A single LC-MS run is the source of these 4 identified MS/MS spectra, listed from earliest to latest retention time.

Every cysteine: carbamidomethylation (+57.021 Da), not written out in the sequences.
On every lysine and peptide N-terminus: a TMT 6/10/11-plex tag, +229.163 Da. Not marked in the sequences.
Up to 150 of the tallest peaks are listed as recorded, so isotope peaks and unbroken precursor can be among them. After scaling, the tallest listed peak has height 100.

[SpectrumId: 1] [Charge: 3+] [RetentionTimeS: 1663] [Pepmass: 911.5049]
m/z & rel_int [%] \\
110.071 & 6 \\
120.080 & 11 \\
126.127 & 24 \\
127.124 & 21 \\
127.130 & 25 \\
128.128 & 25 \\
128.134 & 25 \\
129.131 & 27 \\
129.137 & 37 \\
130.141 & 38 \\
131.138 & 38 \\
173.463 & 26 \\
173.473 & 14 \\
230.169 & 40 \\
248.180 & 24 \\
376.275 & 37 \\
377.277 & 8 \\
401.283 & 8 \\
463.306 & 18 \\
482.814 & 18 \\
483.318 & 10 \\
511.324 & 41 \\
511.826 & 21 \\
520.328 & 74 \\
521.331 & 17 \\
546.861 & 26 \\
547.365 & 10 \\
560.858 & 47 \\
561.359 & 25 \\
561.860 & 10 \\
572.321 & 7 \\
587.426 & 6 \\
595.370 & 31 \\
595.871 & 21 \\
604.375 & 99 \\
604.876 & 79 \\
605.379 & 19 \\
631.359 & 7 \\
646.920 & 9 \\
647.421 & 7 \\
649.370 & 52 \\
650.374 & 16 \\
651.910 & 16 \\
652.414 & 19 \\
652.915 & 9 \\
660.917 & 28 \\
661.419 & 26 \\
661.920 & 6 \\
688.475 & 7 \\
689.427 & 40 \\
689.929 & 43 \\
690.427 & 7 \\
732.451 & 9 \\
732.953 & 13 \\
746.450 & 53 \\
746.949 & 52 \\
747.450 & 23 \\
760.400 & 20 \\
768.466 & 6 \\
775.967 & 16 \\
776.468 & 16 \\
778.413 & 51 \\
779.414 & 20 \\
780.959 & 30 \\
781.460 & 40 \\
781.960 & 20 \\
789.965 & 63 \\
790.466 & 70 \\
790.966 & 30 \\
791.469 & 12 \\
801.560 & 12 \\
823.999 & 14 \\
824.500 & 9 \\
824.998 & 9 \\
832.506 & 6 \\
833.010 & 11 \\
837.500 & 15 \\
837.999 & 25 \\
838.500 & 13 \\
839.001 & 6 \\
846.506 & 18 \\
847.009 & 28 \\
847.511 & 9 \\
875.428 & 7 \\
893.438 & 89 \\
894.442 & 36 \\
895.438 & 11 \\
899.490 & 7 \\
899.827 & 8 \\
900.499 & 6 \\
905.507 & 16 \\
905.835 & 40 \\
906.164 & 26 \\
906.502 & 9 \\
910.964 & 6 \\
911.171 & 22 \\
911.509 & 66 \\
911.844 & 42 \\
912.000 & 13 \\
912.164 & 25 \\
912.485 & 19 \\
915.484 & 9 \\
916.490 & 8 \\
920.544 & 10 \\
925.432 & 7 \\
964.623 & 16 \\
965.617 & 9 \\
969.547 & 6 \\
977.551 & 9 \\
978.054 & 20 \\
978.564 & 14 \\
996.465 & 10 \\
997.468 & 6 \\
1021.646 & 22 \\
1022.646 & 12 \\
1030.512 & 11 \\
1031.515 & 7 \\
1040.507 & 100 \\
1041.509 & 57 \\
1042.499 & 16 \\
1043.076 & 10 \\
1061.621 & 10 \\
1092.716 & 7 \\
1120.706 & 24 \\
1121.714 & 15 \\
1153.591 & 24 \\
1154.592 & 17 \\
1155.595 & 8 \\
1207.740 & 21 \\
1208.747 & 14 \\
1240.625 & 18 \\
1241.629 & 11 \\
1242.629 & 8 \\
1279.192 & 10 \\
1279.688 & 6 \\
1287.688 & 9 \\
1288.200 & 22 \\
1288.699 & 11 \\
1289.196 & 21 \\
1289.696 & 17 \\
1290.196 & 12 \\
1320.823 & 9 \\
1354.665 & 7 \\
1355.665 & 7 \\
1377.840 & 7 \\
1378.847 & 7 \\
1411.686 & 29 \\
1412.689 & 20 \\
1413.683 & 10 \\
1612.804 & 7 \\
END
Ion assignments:
376.28 y1 +K
463.31 y2 +S
520.33 y3 +G
649.37 y4 +E
778.41 y5 +E
893.44 y6 +D
1040.51 y7 +F
1153.59 y8 +L
1240.63 y9 +S
1354.67 y10 +N
1411.69 y11 +G
587.43 b1 +K
688.48 b2 +T
801.56 b3 +L
401.28 b3^2+
964.62 b4 +Y
482.81 b4^2+
1021.65 b5 +G
511.32 b5^2+
1120.71 b6 +V
560.86 b6^2+
1207.74 b7 +S
604.38 b7^2+
1320.82 b8 +I
660.92 b8^2+
1377.84 b9 +G
689.43 b9^2+
746.45 b10^2+ +N
789.97 b11^2+ +S
846.51 b12^2+ +L
977.55 b14^2+ +FD
631.36 y4-18
760.40 y5-18
875.43 y6-18
595.37 b7-18^2+
651.91 b8-18^2+
780.96 b11-18^2+
837.50 b12-18^2+
838.00 b12-17^2+
1092.72 a6
911.17 prec^3+
120.08 Imm-F
230.17 intact tag
126.13 reporter
127.12 reporter
127.13 reporter
128.13 reporter
128.13 reporter
129.13 reporter
129.14 reporter
130.14 reporter
131.14 reporter
377.28 y1 M+1
483.32 b4^2+ M+1
511.83 b5^2+ M+1
521.33 y3 M+1
561.36 b6^2+ M+1
561.86 b6^2+ M+2
595.87 b7-18^2+ M+1
604.88 b7^2+ M+1
605.38 b7^2+ M+2
650.37 y4 M+1
652.41 b8-18^2+ M+1
652.92 b8-18^2+ M+2
661.42 b8^2+ M+1
661.92 b8^2+ M+2
689.93 b9^2+ M+1
690.43 b9^2+ M+2
746.95 b10^2+ M+1
747.45 b10^2+ M+2
779.41 y5 M+1
781.46 b11-18^2+ M+1
781.96 b11-18^2+ M+2
790.47 b11^2+ M+1
790.97 b11^2+ M+2
791.47 b11^2+ M+3
838.50 b12-17^2+ M+1
839.00 b12-17^2+ M+2
847.01 b12^2+ M+1
847.51 b12^2+ M+2
894.44 y6 M+1
895.44 y6 M+2
911.51 prec^3+ M+1
911.84 prec^3+ M+2
978.05 b14^2+ M+1
978.56 b14^2+ M+2
1022.65 b5 M+1
1041.51 y7 M+1
1121.71 b6 M+1
1154.59 y8 M+1
1155.60 y8 M+2
1208.75 b7 M+1
1241.63 y9 M+1
1242.63 y9 M+2
1355.67 y10 M+1
1378.85 b9 M+1
1412.69 y11 M+1
1413.68 y11 M+2
Proposed sequence: KTLYGVSIGNSLFDEEGSK isolated at M+1
Conf.: secure

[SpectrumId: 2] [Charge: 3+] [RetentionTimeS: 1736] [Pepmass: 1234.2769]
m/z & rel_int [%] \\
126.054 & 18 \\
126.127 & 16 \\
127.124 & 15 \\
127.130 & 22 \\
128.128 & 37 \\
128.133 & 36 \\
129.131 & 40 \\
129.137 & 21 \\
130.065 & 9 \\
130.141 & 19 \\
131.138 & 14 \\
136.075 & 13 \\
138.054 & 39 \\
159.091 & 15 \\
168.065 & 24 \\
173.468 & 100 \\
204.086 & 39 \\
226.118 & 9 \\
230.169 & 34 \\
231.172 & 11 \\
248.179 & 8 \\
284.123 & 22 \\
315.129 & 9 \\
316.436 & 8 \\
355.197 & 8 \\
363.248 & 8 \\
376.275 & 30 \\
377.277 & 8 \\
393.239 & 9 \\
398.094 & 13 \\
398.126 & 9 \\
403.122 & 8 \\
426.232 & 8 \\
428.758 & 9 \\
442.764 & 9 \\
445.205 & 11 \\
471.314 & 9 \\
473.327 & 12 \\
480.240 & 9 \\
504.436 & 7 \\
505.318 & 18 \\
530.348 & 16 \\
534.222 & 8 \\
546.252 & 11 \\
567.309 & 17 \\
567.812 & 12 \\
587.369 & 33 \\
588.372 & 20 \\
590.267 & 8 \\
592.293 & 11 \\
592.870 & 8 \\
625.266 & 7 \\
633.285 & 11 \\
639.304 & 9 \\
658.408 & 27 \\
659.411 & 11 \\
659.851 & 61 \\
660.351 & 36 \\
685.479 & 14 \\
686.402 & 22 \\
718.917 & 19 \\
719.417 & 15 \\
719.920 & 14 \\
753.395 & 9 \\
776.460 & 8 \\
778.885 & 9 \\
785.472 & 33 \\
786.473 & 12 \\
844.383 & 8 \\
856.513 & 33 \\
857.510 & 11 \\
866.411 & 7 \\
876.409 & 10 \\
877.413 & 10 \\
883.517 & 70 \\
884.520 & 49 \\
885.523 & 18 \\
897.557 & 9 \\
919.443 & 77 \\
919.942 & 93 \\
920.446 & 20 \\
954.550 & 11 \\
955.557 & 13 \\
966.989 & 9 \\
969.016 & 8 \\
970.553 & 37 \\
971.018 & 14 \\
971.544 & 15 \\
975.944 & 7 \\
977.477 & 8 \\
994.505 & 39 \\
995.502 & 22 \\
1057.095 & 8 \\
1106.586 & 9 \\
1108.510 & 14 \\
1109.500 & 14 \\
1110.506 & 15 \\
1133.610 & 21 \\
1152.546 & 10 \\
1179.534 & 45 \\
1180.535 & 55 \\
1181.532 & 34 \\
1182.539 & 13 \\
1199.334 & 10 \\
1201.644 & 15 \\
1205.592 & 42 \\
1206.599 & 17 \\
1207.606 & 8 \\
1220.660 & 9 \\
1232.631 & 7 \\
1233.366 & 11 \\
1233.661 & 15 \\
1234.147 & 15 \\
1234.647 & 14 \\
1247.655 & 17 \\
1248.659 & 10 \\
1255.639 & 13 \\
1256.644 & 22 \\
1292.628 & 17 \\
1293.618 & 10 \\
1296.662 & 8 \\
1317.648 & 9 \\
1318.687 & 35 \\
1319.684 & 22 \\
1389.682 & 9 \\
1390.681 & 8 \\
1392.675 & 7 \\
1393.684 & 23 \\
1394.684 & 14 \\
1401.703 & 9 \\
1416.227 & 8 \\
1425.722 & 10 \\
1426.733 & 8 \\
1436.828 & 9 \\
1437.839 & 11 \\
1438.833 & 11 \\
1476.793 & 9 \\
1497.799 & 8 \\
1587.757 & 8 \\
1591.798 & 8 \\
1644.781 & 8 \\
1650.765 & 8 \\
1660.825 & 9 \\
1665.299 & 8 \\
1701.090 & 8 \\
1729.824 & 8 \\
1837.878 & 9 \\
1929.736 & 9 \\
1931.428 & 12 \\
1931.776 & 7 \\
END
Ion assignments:
376.28 y1 +K
505.32 y2 +E
994.51 y6
1205.59 y8 +PN
1292.63 y9 +S
1393.68 y10 +T
778.89 y11^2+ +Y
1837.88 y14 +PPS
919.44 y14^2+
1650.77 y28^2+
471.31 b3 +GLA
686.40 b5 +TN
785.47 b6 +V
856.51 b7 +A
970.55 b8 +N
1133.61 b9 +Y
1247.66 b10 +N
1318.69 b11 +A
1591.80 b13 +WS
977.48 y6-17
658.41 a5
445.21 PPSY internal
546.25 PPSYT internal
633.29 PPSYTS internal
136.08 Imm-Y
159.09 Imm-W
230.17 intact tag
126.13 reporter
127.12 reporter
127.13 reporter
128.13 reporter
128.13 reporter
129.13 reporter
129.14 reporter
130.14 reporter
131.14 reporter
231.17 intact tag M+1
377.28 y1 M+1
659.41 a5 M+1
786.47 b6 M+1
857.51 b7 M+1
919.94 y14^2+ M+1
920.45 y14^2+ M+2
995.50 y6 M+1
1206.60 y8 M+1
1207.61 y8 M+2
1248.66 b10 M+1
1319.68 b11 M+1
1394.68 y10 M+1
Proposed sequence: GLATNVANYNAWSIASPPSYTSPNPNYDEK isolated at M+1
Conf.: secure

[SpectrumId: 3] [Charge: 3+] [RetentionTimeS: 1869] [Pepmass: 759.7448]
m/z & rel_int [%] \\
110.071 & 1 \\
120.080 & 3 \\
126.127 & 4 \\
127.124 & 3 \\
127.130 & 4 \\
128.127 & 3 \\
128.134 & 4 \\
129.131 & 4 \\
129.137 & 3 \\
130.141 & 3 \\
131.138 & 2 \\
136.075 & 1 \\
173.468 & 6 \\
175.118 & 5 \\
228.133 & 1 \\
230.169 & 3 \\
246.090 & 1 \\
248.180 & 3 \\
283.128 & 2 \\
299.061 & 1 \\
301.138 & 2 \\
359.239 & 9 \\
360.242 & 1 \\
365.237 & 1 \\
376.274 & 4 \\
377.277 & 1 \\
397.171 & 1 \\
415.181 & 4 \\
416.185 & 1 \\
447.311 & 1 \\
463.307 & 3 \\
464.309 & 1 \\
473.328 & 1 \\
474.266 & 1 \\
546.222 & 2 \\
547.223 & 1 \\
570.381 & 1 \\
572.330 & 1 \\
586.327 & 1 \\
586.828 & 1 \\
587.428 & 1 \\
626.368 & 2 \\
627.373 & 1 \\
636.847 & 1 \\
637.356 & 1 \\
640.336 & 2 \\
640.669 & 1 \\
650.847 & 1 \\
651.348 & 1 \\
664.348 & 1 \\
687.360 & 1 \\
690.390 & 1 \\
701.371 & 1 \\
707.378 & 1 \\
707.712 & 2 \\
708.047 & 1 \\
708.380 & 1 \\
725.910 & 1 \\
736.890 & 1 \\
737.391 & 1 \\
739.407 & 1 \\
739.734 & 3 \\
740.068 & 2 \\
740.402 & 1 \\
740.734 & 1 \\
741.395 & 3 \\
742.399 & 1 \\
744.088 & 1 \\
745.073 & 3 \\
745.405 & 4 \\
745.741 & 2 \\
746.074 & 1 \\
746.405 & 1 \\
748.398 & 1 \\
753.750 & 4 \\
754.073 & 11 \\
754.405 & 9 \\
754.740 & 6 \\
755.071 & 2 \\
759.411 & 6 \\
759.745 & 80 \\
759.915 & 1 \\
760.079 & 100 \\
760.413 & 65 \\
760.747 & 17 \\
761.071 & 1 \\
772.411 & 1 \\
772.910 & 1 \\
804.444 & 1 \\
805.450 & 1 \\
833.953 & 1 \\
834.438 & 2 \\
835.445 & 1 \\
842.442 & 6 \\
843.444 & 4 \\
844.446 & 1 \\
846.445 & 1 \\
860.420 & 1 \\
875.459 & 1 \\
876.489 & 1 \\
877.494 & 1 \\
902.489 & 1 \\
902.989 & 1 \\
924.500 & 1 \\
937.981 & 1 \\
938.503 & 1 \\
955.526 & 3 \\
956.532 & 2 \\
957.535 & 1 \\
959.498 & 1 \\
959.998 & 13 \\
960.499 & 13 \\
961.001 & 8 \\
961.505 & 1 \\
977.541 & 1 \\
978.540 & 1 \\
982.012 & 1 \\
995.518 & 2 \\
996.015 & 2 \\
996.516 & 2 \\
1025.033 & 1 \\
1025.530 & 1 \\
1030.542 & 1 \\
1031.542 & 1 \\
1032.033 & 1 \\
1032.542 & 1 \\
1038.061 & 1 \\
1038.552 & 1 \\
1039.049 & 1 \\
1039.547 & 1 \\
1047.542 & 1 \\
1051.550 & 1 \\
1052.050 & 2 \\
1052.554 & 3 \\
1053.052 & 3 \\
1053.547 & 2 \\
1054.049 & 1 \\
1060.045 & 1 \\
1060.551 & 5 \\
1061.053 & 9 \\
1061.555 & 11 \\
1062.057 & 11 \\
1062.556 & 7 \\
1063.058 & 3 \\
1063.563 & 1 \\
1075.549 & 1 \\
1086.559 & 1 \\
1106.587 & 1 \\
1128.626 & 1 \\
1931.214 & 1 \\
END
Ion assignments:
175.12 y1 +R
359.24 y3 +AL
474.27 y4 +D
805.45 y7 +AFL
876.49 y8 +A
977.54 y9 +T
1106.59 y10 +E
587.43 b1 +K
586.33 b6^2+
650.85 b7^2+ +E
701.37 b8^2+ +T
736.89 b9^2+ +A
772.41 b10^2+ +A
902.49 b12^2+ +FL
960.00 b13^2+ +D
995.52 b14^2+ +A
1052.05 b15^2+ +L
753.75 prec-18^3+
754.07 prec-17^3+
759.75 prec^3+
120.08 Imm-F
230.17 intact tag
126.13 reporter
127.12 reporter
127.13 reporter
128.13 reporter
128.13 reporter
129.13 reporter
129.14 reporter
130.14 reporter
131.14 reporter
360.24 y3 M+1
586.83 b6^2+ M+1
651.35 b7^2+ M+1
737.39 b9^2+ M+1
754.41 prec-17^3+ M+1
754.74 prec-17^3+ M+2
755.07 prec-17^3+ M+3
760.08 prec^3+ M+1
760.41 prec^3+ M+2
760.75 prec^3+ M+3
772.91 b10^2+ M+1
877.49 y8 M+1
902.99 b12^2+ M+1
960.50 b13^2+ M+1
961.00 b13^2+ M+2
961.51 b13^2+ M+3
978.54 y9 M+1
996.02 b14^2+ M+1
996.52 b14^2+ M+2
1052.55 b15^2+ M+1
1053.05 b15^2+ M+2
1053.55 b15^2+ M+3
Proposed sequence: KGFTQEETAAFLDALR and a sodium ion in place of a proton (+21.982 Da), position not fixed by the fragments
Conf.: probable

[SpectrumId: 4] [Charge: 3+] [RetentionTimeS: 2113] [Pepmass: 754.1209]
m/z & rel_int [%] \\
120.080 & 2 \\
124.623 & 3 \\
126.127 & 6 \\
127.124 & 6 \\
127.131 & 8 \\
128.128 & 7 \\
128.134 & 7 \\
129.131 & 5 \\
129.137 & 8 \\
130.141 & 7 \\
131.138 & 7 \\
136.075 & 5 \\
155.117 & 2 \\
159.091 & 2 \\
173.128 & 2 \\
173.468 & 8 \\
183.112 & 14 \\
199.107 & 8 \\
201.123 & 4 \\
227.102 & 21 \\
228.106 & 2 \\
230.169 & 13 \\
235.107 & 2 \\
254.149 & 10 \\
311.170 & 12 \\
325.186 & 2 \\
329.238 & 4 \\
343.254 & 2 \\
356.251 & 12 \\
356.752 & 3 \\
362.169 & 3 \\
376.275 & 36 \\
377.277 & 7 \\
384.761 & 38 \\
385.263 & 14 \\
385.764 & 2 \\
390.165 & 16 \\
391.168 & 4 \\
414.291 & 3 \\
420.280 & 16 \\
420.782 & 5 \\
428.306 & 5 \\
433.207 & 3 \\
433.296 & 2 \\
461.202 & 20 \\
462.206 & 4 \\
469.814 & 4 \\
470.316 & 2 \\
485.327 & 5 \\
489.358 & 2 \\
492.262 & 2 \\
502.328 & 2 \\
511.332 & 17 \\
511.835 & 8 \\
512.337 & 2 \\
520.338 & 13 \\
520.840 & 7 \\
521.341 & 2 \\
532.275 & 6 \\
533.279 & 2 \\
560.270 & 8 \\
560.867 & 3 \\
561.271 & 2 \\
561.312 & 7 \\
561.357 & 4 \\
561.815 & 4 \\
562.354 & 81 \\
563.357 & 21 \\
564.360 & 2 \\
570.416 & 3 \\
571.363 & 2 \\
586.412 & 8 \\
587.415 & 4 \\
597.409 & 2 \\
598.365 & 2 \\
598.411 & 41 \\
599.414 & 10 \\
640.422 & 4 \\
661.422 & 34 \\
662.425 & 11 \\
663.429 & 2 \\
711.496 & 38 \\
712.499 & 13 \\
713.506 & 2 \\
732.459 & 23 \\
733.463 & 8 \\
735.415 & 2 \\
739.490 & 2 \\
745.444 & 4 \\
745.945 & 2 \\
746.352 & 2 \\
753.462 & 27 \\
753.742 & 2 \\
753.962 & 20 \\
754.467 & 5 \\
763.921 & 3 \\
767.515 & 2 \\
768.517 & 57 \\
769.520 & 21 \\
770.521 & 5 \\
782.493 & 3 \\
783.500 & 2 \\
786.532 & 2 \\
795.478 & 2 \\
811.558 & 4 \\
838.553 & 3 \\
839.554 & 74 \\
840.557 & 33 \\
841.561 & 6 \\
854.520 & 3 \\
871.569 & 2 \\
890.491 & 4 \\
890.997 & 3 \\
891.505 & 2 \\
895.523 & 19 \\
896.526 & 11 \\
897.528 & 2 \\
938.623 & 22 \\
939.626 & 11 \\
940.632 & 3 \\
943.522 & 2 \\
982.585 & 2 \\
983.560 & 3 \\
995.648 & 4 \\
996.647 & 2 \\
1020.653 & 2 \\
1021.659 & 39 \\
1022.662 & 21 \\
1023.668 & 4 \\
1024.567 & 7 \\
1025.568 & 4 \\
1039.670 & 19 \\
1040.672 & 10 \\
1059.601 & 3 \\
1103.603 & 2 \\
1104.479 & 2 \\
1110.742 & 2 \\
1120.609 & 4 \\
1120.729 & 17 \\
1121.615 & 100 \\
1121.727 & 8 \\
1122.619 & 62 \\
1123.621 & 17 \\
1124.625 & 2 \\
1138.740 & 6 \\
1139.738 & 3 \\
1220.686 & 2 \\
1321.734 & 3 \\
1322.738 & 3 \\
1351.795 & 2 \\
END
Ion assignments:
376.28 y1 +K
562.35 y2 +W
661.42 y3 +V
732.46 y4 +A
895.52 y5 +Y
1024.57 y6 +E
1121.62 y7 +P
561.31 y7^2+
1220.69 y8 +V
1321.73 y9 +T
329.24 b1 +V
428.31 b2 +V
485.33 b3 +G
598.41 b4 +L
711.50 b5 +L
768.52 b6 +G
839.55 b7 +A
938.62 b8 +V
1039.67 b9 +T
1138.74 b10 +V
1103.60 y7-18
1021.66 b9-18
1120.73 b10-18
570.42 a4
811.56 a7
1110.74 a10
173.13 VT-28 internal
183.11 VT-18 internal
199.11 PE-28 internal
201.12 VT internal
227.10 PE internal
235.11 YA internal
390.17 PEY internal
461.20 PEYA internal
560.27 PEYAV internal
746.35 PEYAVW internal
136.08 Imm-Y
159.09 Imm-W
230.17 intact tag
126.13 reporter
127.12 reporter
127.13 reporter
128.13 reporter
128.13 reporter
129.13 reporter
129.14 reporter
130.14 reporter
131.14 reporter
228.11 PE internal M+1
377.28 y1 M+1
391.17 PEY internal M+1
462.21 PEYA internal M+1
561.27 PEYAV internal M+1
561.82 y7^2+ M+1
563.36 y2 M+1
564.36 y2 M+2
599.41 b4 M+1
662.43 y3 M+1
663.43 y3 M+2
712.50 b5 M+1
713.51 b5 M+2
733.46 y4 M+1
769.52 b6 M+1
770.52 b6 M+2
840.56 b7 M+1
841.56 b7 M+2
896.53 y5 M+1
897.53 y5 M+2
939.63 b8 M+1
940.63 b8 M+2
1022.66 b9-18 M+1
1023.67 b9-18 M+2
1025.57 y6 M+1
1040.67 b9 M+1
1121.73 b10-18 M+1
1122.62 y7 M+1
1123.62 y7 M+2
1124.63 y7 M+3
1139.74 b10 M+1
1322.74 y9 M+1
Proposed sequence: VVGLLGAVTVPEYAVWK isolated at M+1
Conf.: secure

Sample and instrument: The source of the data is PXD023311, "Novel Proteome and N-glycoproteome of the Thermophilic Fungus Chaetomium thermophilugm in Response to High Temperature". The sample under study is from Thermochaetoides thermophila. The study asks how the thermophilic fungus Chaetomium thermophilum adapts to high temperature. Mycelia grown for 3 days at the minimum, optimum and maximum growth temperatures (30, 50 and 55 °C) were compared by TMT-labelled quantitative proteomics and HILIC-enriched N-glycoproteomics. The sample: strain: CGMCC 3.17990; material: mycelium; medium: CCM medium; time: 3 days growth; temperature: 30, 50 and 55 °C mixed in one TMT set; fraction: 10. Cleavage enzyme: trypsin. The measurements used Q Exactive Plus as the mass spectrometer and HCD for fragmentation.